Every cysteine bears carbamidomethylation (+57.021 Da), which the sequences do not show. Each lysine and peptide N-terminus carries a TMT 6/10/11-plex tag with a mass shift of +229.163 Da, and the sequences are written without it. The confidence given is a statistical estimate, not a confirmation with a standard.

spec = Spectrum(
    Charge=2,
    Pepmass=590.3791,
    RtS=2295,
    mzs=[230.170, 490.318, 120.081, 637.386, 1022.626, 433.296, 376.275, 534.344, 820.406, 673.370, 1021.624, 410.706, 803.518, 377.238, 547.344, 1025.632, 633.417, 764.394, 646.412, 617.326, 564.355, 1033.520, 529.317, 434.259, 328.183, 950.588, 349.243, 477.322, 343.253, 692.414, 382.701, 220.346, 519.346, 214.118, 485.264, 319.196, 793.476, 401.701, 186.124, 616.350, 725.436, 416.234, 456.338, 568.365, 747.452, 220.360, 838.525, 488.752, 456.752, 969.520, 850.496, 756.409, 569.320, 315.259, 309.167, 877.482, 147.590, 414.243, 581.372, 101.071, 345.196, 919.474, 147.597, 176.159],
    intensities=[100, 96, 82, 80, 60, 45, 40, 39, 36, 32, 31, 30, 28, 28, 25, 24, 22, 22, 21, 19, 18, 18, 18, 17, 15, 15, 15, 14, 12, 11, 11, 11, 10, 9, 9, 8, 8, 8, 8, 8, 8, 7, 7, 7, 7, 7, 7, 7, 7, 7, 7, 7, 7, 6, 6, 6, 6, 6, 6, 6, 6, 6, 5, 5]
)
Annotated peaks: imm. F (120.081); cleaved tag (230.170); a1+ (349.243); y1+ (376.275); b1+ (377.238); y2+ (433.296); b2+ (434.259); a3+ (519.346); y3+ (534.344); b3+ (547.344); parent-H2O++ (581.372); y4+ (633.417); b4+ (646.412); b5+ (747.452); y6+ (803.518)
Assignment: FGLVTGK
Estimated probability: 99%
Theoretical neutral mass: 1178.7429 Da; Matched intensity: 38%; Backbone bonds with an ion: 6 of 6; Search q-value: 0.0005; Source protein: DUF3536 domain-containing protein (DQK91_14060, A0A6P1ZH06); Location: 558-564; Organism: Oceanidesulfovibrio marinus; Neutral mass: 1178.744 Da; Order taken from the database: none
Likely interfering peptide: DAISGM(+15.99)VGGVFGGK/3 at m/z 590.33, with b2+ (416.234); y3+ (490.318); b3+ (529.317); b4+ (616.350); y4+ (637.386); b5+ (673.370); y6+ (793.476); b6+ (820.406); y7+ (850.496); b7+ (919.474); b9+ (1033.520)

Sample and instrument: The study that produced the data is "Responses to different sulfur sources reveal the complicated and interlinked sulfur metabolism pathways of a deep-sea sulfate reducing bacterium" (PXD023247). Sample: Oceanidesulfovibrio marinus. The sample: run type: fraction series; strain: CS1; material: cells. Proteolysis was carried out with trypsin. Precursors were fragmented using HCD; instrument: Q Exactive Plus.